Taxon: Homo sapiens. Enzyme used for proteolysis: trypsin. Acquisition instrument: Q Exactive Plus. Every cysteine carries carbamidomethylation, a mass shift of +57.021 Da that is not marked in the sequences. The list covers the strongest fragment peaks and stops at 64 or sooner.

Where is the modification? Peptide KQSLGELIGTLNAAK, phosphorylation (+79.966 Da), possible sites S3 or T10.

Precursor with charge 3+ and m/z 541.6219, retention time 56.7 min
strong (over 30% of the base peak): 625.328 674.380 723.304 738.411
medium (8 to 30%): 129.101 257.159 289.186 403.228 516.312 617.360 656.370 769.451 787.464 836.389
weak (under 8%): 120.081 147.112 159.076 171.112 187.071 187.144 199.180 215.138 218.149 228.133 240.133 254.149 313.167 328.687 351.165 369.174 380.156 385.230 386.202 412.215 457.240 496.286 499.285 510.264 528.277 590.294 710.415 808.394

So it is S3: KQS[+79.9663]LGELIGTLNAAK. The signal assigned to y7+ at 674.380, b6+ at 723.304 and b7+ at 836.389 is compatible with S3 and not with T10.

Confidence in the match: 0.99
Interpreted peaks: 147.112 y1+; 218.149 y2+; 289.186 y3+; 403.228 y4+; 516.312 y5+; 617.360 y6+; 674.380 y7+; 787.464 y8+; 257.159 b2+; 723.304 b6+; 836.389 b7+; 129.101 y1-H2O+; 386.202 y4-NH3+; 499.285 y5-NH3+; 656.370 y7-H2O+; 328.687 y7-H2O++; 769.451 y8-H2O+; 385.230 y8-H2O++; 240.133 b2-NH3+; 120.081 b2-H2O++; 496.286 b5-H3PO4+; 625.328 b6-H3PO4+; 313.167 b6-H3PO4++; 738.411 b7-H3PO4+; 808.394 a7+; 159.076 internal-GT; 171.112 internal-LG; 187.071 internal-GE; 187.144 internal-TL-CO; 215.138 internal-TL; 228.133 internal-LN